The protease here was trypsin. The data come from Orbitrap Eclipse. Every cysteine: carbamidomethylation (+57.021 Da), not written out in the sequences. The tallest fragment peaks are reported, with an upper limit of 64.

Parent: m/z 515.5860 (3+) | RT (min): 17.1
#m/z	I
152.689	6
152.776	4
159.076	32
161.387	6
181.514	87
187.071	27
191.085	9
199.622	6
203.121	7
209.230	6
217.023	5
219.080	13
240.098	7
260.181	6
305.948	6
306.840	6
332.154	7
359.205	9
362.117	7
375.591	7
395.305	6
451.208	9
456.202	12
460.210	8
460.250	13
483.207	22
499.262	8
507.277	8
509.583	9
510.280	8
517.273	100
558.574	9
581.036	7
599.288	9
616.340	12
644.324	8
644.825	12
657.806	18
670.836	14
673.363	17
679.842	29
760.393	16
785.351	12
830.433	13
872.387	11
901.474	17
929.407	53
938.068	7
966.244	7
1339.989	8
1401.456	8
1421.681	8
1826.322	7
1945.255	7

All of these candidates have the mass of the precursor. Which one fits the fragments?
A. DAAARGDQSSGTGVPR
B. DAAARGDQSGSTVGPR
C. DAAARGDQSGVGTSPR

(C)

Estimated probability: 0.99
Annotation: a2 = 159.076 | b2 = 187.071 | b3-H2O = 240.098 | y3 = 359.205 | b10-H2O^2 = 456.202 | y4 = 460.250 | y5-H2O = 499.262 | p-H2O^3 = 509.583 | y5 = 517.273 | y6 = 616.340 | y13^2 = 644.324 | y14-H2O^2 = 670.836 | y7 = 673.363 | y14^2 = 679.842 | y8 = 760.393 | b8 = 785.351 | b9 = 872.387 | b10 = 929.407